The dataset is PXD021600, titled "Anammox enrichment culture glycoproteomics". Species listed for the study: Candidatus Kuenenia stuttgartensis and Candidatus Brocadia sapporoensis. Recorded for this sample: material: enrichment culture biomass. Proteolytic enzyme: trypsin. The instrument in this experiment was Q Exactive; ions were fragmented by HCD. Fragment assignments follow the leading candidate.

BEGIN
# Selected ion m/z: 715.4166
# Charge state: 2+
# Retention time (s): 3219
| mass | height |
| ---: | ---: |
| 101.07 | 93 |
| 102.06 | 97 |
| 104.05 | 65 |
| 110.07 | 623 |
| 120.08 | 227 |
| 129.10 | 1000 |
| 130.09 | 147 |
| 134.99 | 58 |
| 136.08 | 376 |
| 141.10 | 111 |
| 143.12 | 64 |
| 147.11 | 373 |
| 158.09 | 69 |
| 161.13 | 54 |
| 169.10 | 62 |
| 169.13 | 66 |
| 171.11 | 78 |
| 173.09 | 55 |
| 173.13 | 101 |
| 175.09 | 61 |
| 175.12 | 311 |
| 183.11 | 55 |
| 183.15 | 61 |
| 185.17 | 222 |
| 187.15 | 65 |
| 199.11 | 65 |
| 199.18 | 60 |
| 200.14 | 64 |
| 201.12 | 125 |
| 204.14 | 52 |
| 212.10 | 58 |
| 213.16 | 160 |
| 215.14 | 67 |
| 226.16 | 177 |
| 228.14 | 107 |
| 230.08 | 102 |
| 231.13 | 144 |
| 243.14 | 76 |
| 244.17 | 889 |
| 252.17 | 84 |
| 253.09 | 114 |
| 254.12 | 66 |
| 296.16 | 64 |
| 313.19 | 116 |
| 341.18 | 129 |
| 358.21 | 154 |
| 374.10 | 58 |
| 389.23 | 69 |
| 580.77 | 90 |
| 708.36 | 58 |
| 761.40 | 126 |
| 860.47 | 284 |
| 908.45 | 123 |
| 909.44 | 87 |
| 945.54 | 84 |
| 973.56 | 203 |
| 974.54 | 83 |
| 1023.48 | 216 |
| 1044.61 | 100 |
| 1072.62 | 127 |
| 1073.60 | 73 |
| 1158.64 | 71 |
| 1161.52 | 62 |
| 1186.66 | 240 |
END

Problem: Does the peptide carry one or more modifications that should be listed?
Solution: None.

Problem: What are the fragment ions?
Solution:
m/z 147.11: y1 +K
m/z 244.17: y2 +P
m/z 358.21: y3 +N
m/z 761.40: b6
m/z 860.47: b7 +V
m/z 973.56: b8 +I
m/z 1072.62: b9 +V
m/z 1186.66: b10 +N
m/z 129.10: y1-H2O
m/z 130.09: y1-NH3
m/z 226.16: y2-H2O
m/z 341.18: y3-NH3
m/z 136.08: Imm-Y

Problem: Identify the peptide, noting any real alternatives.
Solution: NYRDVIVIVNPK
Assignment confidence: confident, 99%
Also possible: -

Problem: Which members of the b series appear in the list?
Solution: b6, b7, b8, b9 and b10.